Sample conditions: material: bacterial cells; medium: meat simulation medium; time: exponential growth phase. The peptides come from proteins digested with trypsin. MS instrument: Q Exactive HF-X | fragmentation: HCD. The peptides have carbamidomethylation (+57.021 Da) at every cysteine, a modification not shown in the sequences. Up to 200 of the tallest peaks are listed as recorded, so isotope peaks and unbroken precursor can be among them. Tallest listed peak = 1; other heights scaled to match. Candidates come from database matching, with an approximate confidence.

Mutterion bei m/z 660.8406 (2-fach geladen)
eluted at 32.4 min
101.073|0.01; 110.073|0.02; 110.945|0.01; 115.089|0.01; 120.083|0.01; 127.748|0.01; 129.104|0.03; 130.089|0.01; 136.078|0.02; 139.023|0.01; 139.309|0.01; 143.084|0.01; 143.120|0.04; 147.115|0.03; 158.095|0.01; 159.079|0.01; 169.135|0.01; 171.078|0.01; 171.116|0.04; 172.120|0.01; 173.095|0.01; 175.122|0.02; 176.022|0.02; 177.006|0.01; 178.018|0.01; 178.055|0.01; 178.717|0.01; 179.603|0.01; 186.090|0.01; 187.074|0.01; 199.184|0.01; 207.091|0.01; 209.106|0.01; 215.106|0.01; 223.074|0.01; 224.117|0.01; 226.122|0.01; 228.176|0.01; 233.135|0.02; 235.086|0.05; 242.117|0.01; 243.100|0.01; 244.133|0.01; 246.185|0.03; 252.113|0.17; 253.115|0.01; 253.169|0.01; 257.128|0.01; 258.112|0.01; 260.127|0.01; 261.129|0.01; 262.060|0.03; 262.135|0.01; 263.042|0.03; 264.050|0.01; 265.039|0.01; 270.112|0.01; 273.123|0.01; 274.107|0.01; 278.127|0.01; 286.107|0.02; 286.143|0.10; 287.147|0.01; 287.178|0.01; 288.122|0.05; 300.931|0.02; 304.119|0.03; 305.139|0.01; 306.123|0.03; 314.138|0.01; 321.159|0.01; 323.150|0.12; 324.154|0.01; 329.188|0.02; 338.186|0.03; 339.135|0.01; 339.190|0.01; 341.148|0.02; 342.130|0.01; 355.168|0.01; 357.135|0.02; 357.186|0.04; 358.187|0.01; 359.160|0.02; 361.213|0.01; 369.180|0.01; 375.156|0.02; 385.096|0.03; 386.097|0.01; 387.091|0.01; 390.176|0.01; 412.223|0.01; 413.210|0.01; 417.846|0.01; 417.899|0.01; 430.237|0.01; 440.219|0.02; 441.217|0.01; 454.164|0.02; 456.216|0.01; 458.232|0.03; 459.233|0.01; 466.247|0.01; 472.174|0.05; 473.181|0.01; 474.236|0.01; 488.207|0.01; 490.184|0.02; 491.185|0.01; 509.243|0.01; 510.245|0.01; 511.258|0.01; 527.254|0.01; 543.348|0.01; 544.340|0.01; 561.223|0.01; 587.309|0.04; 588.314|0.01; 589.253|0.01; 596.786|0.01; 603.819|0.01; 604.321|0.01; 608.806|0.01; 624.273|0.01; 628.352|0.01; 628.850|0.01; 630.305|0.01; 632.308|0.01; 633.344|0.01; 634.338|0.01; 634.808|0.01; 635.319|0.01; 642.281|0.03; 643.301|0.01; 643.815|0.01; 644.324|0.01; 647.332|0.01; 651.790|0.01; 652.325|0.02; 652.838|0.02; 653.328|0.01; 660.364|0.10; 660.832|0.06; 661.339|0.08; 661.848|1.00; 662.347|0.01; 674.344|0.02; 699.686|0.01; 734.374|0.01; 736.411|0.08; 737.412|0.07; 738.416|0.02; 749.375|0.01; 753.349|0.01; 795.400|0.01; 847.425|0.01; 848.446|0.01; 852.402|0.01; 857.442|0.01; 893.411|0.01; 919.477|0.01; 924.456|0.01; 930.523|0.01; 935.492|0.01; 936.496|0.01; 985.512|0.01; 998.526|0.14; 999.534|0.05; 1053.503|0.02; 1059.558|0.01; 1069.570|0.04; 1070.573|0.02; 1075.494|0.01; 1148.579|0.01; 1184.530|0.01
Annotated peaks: 252.113 -> b2, 998.526 -> y9, 323.150 -> b3, 235.086 -> b2-NH3, 999.534 -> y9 13C, 1069.570 -> y10, 587.309 -> y5, 306.123 -> b3-NH3, 246.185 -> y2, 129.104 -> y1-H2O, 147.115 -> y1, 652.325 -> precursor-NH3++, 1070.573 -> y10 13C, 674.344 -> y6, 110.073 -> imm(H), 305.139 -> b3-H2O, 130.089 -> y1-NH3, 314.138 -> int SPE, 1075.494 -> b10, 224.117 -> a2, 253.115 -> b2 13C, 734.374 -> b7, 412.223 -> int PNLS, 324.154 -> b3 13C, 588.314 -> y5 13C, 603.819 -> y11++, 647.332 -> b6, 630.305 -> b6-NH3, 604.321 -> y11++ 13C, 361.213 -> y3
Ranking: {"NHAPNLSPEDVK": 0.99}
PTMs: none; Chemical formula: C56H89N17O20; Calculated mass: 1319.6470 Da; Error: +14.9 ppm; Share of listed intensity explained: 24%; Source protein: histidine kinase (RAK27_04970, A0AAW9JQX7); Taxon: Carnobacterium maltaromaticum; Precursor neutral mass: 1319.667 Da; Stretches of unproven order: P4-L6, P8-E9